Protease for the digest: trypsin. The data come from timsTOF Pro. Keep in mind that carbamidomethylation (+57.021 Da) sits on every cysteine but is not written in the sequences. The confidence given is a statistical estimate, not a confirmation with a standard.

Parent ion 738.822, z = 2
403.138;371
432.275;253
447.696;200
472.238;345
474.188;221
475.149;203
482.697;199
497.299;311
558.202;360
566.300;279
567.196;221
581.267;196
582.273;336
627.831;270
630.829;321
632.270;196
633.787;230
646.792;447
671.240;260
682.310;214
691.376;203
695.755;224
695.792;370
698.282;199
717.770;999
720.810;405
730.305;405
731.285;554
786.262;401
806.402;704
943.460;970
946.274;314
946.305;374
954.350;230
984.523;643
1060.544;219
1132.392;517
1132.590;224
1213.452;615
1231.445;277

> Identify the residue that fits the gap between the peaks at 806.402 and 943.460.
Gap: 137.058 | Match: histidine (H) | Residue mass: 137.059

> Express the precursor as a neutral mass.
1475.629 Da, found by subtracting 1.00728 from the m/z and multiplying the difference by 2.

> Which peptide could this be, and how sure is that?
- DAESMHDCVSVVK: 99%

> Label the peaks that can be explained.
403.138 b(4); 432.275 y(4); 472.238 y(8)++; 581.267 y(10)++; 671.240 b(6); 691.376 y(6); 730.305 p-NH3++; 786.262 b(7); 806.402 y(7); 943.460 y(8); 946.305 b(8); 1132.392 b(10); 1213.452 b(11)-H2O; 1231.445 b(11)

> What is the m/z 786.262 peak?
Peak m/z 786.262 -> b(7): the first 7 residues (DAESMHD), charge 1+.

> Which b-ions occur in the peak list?
b4, b6, b7, b8, b10 and b11.

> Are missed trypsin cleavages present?
No missed cleavages.

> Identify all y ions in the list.
y4, y6, y7, y8 and y10.